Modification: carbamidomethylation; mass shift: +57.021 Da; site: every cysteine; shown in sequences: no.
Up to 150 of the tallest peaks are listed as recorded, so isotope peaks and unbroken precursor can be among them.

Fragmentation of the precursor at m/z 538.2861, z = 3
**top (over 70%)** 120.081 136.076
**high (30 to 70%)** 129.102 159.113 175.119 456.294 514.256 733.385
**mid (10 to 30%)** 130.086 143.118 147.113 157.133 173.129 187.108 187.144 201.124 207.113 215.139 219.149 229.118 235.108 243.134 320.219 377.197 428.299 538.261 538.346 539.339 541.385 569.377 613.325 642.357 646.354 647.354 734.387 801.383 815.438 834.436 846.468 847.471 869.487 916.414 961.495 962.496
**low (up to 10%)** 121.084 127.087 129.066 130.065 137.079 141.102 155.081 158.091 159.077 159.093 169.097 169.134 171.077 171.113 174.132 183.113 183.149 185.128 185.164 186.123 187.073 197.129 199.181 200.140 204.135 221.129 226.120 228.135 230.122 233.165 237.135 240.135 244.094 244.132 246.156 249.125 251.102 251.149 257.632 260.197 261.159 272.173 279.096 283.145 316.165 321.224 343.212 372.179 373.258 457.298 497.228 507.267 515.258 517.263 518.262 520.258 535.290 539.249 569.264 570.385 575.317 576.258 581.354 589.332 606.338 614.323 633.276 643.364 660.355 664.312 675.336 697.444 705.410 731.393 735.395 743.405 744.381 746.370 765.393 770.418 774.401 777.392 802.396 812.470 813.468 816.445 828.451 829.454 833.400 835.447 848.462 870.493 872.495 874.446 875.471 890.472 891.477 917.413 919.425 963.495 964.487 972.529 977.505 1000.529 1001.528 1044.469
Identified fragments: b2-NH3++ (120.081); y1-NH3+ (158.091); y1+ (175.119); y2+ (246.156); y4++ (257.632); b3+ (343.212); y3+ (377.197); a4+ (428.299); b4+ (456.294); b4+ M+1 (457.298); y4-NH3+ (497.228); y4+ (514.256); y4+ M+1 (515.258); a5+ (541.385); b5+ (569.377); b5+ M+1 (570.385); y5+ (613.325); y5+ M+1 (614.323); y7+ (801.383); b7+ (812.470); b7+ M+1 (813.468); b8+ (869.487); b8+ M+1 (870.493); y8+ (916.414); y8+ M+1 (917.413); a9+ (972.529); b9+ (1000.529); b9+ M+1 (1001.528); y9+ (1044.469)
Best candidate: RVSIIQDGMVHMAR (99%)
Precursor mass error: +1.7 ppm; Intensity explained: 27%; Backbone bonds with an ion: 11 of 13; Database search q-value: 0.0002

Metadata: Proteins were cut into peptides with trypsin. Recorded with HCD fragmentation (instrument: Q Exactive HF).